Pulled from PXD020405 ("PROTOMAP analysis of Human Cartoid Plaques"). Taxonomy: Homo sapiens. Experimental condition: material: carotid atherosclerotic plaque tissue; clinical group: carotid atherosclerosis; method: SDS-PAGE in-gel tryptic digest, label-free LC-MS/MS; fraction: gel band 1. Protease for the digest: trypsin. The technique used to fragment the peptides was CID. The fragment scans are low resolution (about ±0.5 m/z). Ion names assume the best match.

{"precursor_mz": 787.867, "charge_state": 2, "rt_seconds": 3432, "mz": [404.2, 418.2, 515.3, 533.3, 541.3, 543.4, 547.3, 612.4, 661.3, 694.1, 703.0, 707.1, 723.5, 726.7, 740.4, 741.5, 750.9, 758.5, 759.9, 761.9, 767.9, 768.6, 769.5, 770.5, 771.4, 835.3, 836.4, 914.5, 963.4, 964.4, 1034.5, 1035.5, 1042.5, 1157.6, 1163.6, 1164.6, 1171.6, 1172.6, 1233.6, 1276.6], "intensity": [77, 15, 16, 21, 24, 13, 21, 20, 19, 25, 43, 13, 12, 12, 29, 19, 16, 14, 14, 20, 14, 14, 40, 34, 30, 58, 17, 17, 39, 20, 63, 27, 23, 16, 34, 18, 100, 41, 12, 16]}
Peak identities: 404.2 (y3 +PC[+57.0215]K); 533.3 (y4 +E); 661.3 (y5 +Q); 835.3 (y6 +C[+71.0371]); 418.2 (y6^2+); 963.4 (y7 +Q); 1034.5 (y8 +A); 1163.6 (y9 +E); 1276.6 (y10 +L); 703.0 (y11^2+ +Q); 541.3 (b5); 612.4 (b6 +A); 740.4 (b7 +Q); 914.5 (b8 +C[+71.0371]); 1042.5 (b9 +Q); 1171.6 (b10 +E); 515.3 (y4-H2O); 836.4 (y6 M+1); 964.4 (y7 M+1); 1035.5 (y8 M+1); 1164.6 (y9 M+1); 1172.6 (b10 M+1)
Sequences that fit:
1. VAQLEAQC[+71.0371]QEPC[+57.0215]K [0.90]
Monoisotopic mass: 1573.7229 Da
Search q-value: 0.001
Residues whose order the peaks leave open: V1-A2, P11-K13